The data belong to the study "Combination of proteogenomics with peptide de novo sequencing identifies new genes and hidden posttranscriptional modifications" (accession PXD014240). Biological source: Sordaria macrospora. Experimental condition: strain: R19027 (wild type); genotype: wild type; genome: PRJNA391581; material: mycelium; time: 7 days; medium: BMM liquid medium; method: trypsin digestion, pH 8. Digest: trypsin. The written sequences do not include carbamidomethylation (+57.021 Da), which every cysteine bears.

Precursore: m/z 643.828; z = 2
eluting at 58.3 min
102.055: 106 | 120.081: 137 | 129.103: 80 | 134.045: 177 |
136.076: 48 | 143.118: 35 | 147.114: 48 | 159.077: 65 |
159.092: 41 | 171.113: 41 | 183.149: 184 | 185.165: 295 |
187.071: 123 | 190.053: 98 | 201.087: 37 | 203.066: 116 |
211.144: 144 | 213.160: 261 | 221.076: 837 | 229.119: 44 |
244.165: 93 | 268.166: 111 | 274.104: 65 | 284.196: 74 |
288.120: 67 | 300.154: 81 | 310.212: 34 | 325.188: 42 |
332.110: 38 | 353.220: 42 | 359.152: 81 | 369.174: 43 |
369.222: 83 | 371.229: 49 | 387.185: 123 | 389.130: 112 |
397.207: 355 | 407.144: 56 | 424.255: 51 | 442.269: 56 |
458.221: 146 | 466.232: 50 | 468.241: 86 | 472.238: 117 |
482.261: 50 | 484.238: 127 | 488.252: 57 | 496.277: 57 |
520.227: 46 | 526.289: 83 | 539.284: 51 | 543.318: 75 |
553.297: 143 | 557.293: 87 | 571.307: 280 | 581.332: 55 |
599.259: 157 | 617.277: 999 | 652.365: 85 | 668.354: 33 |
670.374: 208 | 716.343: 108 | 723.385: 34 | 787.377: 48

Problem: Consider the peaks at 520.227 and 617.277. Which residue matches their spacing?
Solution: The distance between the peaks is 97.050, which fits the residue mass of proline (P), 97.053.

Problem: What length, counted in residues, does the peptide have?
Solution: 13 residues.

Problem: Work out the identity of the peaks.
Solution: 102.055 Imm-E; 134.045 y1; 143.118 int LG-CO; 159.077 int AS; 171.113 int LG; 183.149 int PL-CO; 185.165 a2; 187.071 int GE; 201.087 int AE; 203.066 y2-H2O; 211.144 int PL; 213.160 b2; 221.076 y2; 229.119 int EV; 268.166 int PLG; 274.104 int GES; 284.196 b3; 288.120 int SAE; 300.154 int AEV; 310.212 int VPL; 332.110 y3-H2O; 353.220 b4-H2O; 371.229 b4; 387.185 int SAEV; 389.130 y4-H2O; 397.207 int AEVP; 407.144 y4; 424.255 b5-H2O; 442.269 b5; 484.238 int PLGES; 520.227 y5; 543.318 a6; 553.297 b6-H2O; 571.307 b6; 599.259 y6-H2O; 617.277 y6; 652.365 b7-H2O; 670.374 b7; 716.343 y7

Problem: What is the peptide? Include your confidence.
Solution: {"VLASAEVPLGESD": 0.99}

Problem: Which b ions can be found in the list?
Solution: b2, b3, b4, b5, b6 and b7.

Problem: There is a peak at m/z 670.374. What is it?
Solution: m/z 670.374 is assigned as b7, that is, the first 7 residues (VLASAEV), charge 1+.

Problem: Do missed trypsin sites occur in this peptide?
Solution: No missed sites.

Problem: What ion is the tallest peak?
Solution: It is y6 at m/z 617.277: the last 6 residues (PLGESD), charge 1+.